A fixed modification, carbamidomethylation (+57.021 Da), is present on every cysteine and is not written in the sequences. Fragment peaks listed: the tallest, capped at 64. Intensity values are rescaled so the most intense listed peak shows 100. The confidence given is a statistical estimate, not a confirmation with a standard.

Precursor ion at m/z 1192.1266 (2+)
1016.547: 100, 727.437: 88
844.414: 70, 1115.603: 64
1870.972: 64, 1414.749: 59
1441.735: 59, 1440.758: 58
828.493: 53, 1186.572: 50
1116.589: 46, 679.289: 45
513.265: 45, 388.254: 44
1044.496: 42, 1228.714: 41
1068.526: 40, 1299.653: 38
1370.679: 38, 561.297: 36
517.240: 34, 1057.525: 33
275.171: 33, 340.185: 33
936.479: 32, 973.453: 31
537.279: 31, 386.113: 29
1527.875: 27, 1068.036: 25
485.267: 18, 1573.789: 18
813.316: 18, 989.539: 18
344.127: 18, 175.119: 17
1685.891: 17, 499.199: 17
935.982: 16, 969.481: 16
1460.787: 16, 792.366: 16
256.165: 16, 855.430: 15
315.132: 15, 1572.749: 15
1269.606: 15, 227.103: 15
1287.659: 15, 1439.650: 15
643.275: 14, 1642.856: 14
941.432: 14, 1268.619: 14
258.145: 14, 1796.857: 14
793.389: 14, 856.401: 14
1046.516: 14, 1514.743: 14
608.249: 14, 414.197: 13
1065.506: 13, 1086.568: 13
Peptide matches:
1. VVGAGEPMDLGELVGMTPEIIQK, probability 0.90
Error: +8.9 ppm; Protein match: Pre-mRNA-processing factor 19 (PRPF19, Q9UMS4); Precursor neutral mass: 2382.239 Da
Annotation: b3 (256.165) | y2-NH3 (258.145) | y2 (275.171) | internal GAGE (315.132) | internal PEI (340.185) | internal PMD (344.127) | y3 (388.254) | b6 (513.265) | internal PMDLGE (643.275) | y6 (727.437) | y7 (828.493) | b9 (856.401) | y17++ (935.982) | y17++ isotope (936.479) | b10 (969.481) | y9 (1016.547) | y10 (1115.603) | y11 (1228.714) | b13 (1268.619) | y13 (1414.749) | y14 (1527.875) | y15 (1642.856) | y17 (1870.972)

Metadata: The sample material stems from Homo sapiens. Precursor fragmentation: HCD.